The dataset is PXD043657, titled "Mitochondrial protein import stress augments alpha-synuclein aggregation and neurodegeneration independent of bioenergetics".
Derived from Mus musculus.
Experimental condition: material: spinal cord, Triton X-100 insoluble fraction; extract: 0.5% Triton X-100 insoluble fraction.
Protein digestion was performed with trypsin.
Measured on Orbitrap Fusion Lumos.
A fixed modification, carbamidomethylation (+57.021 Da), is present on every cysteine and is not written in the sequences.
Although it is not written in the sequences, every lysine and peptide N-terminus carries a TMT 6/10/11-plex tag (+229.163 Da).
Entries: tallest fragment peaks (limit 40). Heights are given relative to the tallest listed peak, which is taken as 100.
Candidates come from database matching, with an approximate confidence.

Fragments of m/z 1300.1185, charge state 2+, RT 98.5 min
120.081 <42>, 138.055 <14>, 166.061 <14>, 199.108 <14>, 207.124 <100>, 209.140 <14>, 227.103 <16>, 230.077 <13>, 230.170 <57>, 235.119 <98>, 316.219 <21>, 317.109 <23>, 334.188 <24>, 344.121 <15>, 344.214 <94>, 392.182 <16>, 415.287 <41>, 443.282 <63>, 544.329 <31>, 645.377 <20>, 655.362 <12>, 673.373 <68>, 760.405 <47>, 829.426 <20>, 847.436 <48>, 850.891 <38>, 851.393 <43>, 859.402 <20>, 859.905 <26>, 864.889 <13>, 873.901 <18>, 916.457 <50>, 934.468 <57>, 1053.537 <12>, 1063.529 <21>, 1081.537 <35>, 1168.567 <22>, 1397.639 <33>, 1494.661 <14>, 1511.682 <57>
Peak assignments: imm F 120.081; internal PE-28 199.108; internal PH-28 207.124; internal PE 227.103; internal DN 230.077; cleaved tag 230.170; internal PH 235.119; a1 316.219; internal SGGD 317.109; internal PHV 334.188; internal GGDN 344.121; b1 344.214; y3 392.182; a2 415.287; b2 443.282; b3 544.329; a4 645.377; b4-18 655.362; b4 673.373; b5 760.405; b6-18 829.426; b6 847.436; b15-17^2 864.889; b7-18 916.457; b7 934.468; a8 1053.537; b8-18 1063.529; b8 1081.537; b9 1168.567; b12 1397.639; b13-17 1494.661; b13 1511.682
Sequences that fit:
  NVTESSSFSGGDNPHVLYSPEF (99%)
Calculated mass: 2598.2077 Da
Precursor mass error: +5.7 ppm
Share of listed intensity explained: 87%
Backbone bonds with an ion: 12 of 21
From protein: Myelin-associated glycoprotein (Mag, P20917)
Protein positions: 541-562
Species: Mus musculus
Neutral mass: 2598.222 Da
Stretches of unproven order: G10-D12, P14-S19, P20-F22